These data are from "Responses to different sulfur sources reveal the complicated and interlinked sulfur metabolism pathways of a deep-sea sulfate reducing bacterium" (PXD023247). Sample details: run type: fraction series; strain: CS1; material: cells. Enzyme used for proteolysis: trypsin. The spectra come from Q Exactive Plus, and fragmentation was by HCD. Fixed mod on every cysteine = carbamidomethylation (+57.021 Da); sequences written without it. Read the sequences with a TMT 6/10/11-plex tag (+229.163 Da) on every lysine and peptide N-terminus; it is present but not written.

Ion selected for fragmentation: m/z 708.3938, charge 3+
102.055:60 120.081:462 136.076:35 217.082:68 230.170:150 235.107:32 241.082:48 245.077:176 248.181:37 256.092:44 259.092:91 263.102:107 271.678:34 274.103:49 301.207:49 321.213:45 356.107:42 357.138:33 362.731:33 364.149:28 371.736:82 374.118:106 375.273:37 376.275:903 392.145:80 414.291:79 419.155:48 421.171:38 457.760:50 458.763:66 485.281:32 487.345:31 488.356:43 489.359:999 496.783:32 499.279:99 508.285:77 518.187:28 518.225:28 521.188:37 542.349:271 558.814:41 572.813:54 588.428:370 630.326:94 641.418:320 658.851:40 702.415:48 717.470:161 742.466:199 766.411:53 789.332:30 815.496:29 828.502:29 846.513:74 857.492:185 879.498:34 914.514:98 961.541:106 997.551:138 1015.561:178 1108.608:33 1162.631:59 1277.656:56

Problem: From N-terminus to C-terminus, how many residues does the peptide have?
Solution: 15 amino acid residues.

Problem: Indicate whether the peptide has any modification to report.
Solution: No, none.

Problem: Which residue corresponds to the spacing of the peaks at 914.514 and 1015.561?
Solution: The gap comes to 101.047. The residue that fits is threonine (T), residue mass 101.048.

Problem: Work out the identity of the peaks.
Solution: 376.28 [y1], 489.36 [y2], 588.43 [y3], 717.47 [y4], 846.51 [y5], 961.54 [y6], 1108.61 [y7], 301.21 [b1], 414.29 [b2], 542.35 [b3], 641.42 [b4], 742.47 [b5], 857.49 [b6], 914.51 [b7], 1015.56 [b8], 1162.63 [b9], 1277.66 [b10], 828.50 [y5-H2O], 997.55 [b8-H2O], 217.08 [int(TD)], 235.11 [int(FD-CO)], 241.08 [int(EE-H2O)], 245.08 [int(DE)], 256.09 [int(TDG-H2O)], 259.09 [int(EE)], 263.10 [int(FD)], 274.10 [int(TDG)], 356.11 [int(DEE-H2O)], 364.15 [int(TFD)], 374.12 [int(DEE)], 392.15 [int(FDE)], 421.17 [int(DGTF)], 521.19 [int(FDEE)], 102.06 [imm E], 120.08 [imm F], 230.17 [whole tag]

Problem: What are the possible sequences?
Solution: {"ALQVTDGTFDEEVLK": "very high, 99%"}

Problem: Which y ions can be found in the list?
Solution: y1, y2, y3, y4, y5, y6 and y7.

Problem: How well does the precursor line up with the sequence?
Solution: Taking 708.3927 as the calculated m/z, the error equals +1.5 ppm.

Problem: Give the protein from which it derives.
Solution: Thioredoxin (trxA, A0A6P1ZII2), residues 2 to 16.